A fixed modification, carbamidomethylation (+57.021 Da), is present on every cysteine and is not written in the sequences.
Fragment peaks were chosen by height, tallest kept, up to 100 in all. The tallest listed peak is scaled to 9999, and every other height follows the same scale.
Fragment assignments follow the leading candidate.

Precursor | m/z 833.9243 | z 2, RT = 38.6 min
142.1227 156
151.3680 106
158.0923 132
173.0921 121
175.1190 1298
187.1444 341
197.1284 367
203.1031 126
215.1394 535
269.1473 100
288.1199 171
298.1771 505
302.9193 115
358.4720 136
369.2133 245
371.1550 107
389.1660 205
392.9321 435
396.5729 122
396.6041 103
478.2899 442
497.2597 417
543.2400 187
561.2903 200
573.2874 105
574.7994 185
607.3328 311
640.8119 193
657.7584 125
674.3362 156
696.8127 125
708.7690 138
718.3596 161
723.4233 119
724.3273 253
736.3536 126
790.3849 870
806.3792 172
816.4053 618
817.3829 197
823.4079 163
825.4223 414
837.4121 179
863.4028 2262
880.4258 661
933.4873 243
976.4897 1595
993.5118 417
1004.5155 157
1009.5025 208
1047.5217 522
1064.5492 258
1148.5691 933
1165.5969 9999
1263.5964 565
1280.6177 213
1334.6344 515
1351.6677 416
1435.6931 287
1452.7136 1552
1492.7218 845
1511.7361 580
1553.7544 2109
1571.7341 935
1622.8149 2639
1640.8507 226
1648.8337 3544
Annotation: 175.1190 (y1); 478.2899 (y3); 607.3328 (y4); 823.4079 (y6); 880.4258 (y7); 993.5118 (y8); 497.2597 (y8(2+)); 1064.5492 (y9); 1165.5969 (y10); 1280.6177 (y11); 640.8119 (y11(2+)); 1351.6677 (y12); 1452.7136 (y13); 1553.7544 (y14); 215.1394 (b2); 674.3362 (b7); 1492.7218 (b14); 158.0923 (y1-NH3); 718.3596 (y5-H2O); 806.3792 (y6-NH3); 863.4028 (y7-NH3); 976.4897 (y8-NH3); 1047.5217 (y9-NH3); 1148.5691 (y10-NH3); 1263.5964 (y11-NH3); 1334.6344 (y12-NH3); 1435.6931 (y13-NH3); 197.1284 (b2-H2O); 298.1771 (b3-H2O); 369.2133 (b4-H2O); 187.1444 (a2); 173.0921 (TA internal); 203.1031 (TT internal); 288.1199 (TAD internal); 389.1660 (TTAD internal)
Ranked matches:
  ITTADTALGSEEFRR - 99%
Chemical formula: C70H115N21O26
Calculated monoisotopic mass: 1665.8322 Da
Precursor mass error: +1.1 ppm
Matched intensity: 68%
Backbone bonds with an ion: 12 of 14
Precursor neutral mass: 1665.834 Da

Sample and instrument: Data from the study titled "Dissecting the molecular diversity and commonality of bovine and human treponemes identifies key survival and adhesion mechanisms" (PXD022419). Experimental condition: organism: Treponema phagedenis; material: cell pellet. Cleaved with trypsin. The peptides were measured on Q Exactive.